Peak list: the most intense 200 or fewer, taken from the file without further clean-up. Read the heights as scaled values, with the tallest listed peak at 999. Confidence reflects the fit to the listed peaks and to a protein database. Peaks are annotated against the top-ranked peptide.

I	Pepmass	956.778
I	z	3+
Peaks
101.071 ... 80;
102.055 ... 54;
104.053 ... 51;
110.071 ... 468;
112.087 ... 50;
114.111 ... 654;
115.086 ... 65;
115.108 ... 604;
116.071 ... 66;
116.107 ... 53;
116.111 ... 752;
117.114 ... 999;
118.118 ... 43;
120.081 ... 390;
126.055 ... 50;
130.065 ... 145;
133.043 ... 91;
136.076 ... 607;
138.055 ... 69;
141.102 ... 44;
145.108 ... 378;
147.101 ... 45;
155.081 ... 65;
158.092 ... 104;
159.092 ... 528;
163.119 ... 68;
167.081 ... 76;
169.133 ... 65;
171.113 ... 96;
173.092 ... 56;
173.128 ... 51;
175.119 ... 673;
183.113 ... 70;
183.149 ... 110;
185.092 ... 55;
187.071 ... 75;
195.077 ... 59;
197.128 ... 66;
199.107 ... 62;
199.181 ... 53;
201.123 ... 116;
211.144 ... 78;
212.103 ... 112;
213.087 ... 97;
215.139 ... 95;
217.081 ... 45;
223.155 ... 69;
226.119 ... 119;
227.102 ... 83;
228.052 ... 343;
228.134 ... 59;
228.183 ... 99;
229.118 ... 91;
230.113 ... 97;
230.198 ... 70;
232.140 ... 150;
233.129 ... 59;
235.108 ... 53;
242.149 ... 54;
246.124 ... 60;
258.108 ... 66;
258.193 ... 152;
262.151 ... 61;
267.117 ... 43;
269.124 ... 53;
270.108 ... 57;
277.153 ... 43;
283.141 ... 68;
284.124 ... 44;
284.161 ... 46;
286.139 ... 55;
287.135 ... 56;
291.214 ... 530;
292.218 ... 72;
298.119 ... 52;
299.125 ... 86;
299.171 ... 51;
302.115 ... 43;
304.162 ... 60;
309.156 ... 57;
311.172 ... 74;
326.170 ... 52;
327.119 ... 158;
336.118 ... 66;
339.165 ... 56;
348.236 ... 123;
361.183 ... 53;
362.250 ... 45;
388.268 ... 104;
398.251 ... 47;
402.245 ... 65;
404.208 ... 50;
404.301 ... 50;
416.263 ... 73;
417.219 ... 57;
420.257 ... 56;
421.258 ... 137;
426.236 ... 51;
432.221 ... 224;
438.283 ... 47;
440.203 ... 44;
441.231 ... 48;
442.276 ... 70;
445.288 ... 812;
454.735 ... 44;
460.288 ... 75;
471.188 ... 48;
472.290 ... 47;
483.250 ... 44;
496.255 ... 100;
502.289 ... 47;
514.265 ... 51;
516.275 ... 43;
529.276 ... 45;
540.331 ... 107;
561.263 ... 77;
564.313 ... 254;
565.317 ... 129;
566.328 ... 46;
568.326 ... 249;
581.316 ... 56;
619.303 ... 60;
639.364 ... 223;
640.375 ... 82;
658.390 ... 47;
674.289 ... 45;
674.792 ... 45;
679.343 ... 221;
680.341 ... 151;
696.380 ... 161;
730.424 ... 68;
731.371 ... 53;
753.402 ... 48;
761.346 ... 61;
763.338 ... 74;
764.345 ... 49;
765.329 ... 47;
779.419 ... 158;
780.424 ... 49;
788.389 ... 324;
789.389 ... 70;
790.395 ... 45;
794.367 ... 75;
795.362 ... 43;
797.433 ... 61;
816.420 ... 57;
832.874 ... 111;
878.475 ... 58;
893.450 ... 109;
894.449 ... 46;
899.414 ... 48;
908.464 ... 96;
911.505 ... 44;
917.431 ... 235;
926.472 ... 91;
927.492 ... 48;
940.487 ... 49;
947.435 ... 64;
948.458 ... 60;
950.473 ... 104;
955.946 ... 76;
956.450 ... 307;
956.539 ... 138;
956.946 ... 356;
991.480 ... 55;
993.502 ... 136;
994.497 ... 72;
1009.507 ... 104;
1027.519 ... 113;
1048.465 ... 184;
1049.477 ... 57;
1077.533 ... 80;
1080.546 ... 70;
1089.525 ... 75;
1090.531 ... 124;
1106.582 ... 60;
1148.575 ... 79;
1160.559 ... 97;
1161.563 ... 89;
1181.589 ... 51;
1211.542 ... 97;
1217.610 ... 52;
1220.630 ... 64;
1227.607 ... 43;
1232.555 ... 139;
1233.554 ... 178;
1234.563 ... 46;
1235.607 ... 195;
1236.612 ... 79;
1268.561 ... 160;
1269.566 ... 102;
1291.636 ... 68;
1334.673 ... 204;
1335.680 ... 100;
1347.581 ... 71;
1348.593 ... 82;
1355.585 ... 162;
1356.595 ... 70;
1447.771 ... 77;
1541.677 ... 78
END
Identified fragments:
immonium Q: 101.071
immonium E: 102.055
immonium M: 104.053
immonium R-NH3: 112.087
reporter: 114.111
reporter: 115.108
reporter: 116.107
reporter: 116.111
reporter: 117.114
reporter 13C: 118.118
immonium F: 120.081
immonium Y: 136.076
whole tag: 145.108
y1-NH3: 158.092
immonium W: 159.092
y1: 175.119
internal AGT-H2O: 212.103
internal GAV: 228.134
internal AGT: 230.113
a1: 230.198
internal EGA: 258.108
b1: 258.193
y2-NH3: 287.135
y2: 304.162
y3: 361.183
b2: 421.258
y4: 432.221
a3: 540.331
y5: 561.263
b3: 568.326
b4: 639.364
b5: 696.380
y7: 731.371
b6-H2O: 779.419
b6-H2O 13C: 780.424
y8: 788.389
y8 13C: 789.389
y8 13C2: 790.395
b6: 797.433
y9-H2O: 899.414
b7-H2O: 908.464
y9: 917.431
b7: 926.472
b8-H2O: 1009.507
b8: 1027.519
y10: 1048.465
y10 13C: 1049.477
b9-H2O: 1080.546
b10-H2O: 1181.589
y11: 1211.542
y12: 1268.561
y12 13C: 1269.566
y13: 1355.585
y13 13C: 1356.595
y14: 1541.677
Peptide: (itraq4)-IYFAGTETATQWSGYMEGAVEAGER - very high
Monoisotopic mass: 2867.3194 Da; Backbone bonds with an ion: 21 of 24; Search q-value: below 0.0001; Taxon: Mus musculus; Precursor neutral mass: 2867.312 Da; Residues whose order the peaks leave open: A9-Q11, A19-V20

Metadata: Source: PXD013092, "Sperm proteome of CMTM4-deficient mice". The sample was prepared from Mus musculus. Experimental condition: material: sperm; itraq mix: Cmtm4 knockout and wild type. enzyme=trypsin. Which instrument? Q Exactive.